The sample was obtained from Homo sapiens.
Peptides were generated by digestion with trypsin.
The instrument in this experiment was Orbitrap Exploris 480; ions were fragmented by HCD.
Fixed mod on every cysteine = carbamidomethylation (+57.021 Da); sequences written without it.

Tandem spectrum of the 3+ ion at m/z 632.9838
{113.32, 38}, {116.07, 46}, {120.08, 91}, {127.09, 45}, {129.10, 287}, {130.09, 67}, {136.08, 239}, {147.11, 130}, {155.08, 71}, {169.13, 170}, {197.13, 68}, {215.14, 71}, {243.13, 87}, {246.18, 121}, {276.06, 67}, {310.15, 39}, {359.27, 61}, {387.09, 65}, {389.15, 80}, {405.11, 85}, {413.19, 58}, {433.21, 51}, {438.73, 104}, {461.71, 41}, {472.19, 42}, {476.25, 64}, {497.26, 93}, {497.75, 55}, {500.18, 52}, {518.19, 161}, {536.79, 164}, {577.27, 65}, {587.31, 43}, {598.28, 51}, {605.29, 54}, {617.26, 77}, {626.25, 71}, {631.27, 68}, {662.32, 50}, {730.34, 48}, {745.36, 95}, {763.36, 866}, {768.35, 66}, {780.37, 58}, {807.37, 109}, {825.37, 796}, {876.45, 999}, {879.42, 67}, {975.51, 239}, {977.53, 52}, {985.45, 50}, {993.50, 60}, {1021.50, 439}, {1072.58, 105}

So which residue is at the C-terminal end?
Lysine [K].

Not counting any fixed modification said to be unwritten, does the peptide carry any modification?
No, none to report.

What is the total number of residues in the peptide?
It contains 16 residues.

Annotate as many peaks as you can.
120.08 imm F
127.09 GP-CO internal
129.10 y1-H2O
130.09 y1-NH3
136.08 imm Y
147.11 y1
155.08 GP internal
169.13 PV-CO internal
197.13 PV internal
215.14 IE-CO internal
243.13 IE internal
246.18 y2
276.06 CD internal
359.27 y3
387.09 ECD-H2O internal
389.15 CDI internal
405.11 ECD internal
413.19 b7 2+
438.73 y7 2+
461.71 b8 2+
476.25 b4
518.19 IECD internal
536.79 y9 2+
605.29 b5
745.36 y6-H2O
763.36 y6
768.35 b6
807.37 b7-H2O
825.37 b7
876.45 y7
975.51 y8
993.50 a9
1021.50 b9
1072.58 y9

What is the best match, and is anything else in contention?
AKFEEYGPVIECDIVK, 99%

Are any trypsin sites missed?
Uncut after K2; total 1.

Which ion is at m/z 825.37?
The m/z 825.37 peak is b7, meaning the first 7 residues (AKFEEYG), charge 1+.

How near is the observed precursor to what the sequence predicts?
That is an error of -2.3 ppm, since the calculated m/z is 632.9852.

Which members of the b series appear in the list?
b4, b5, b6, b7, b8 and b9.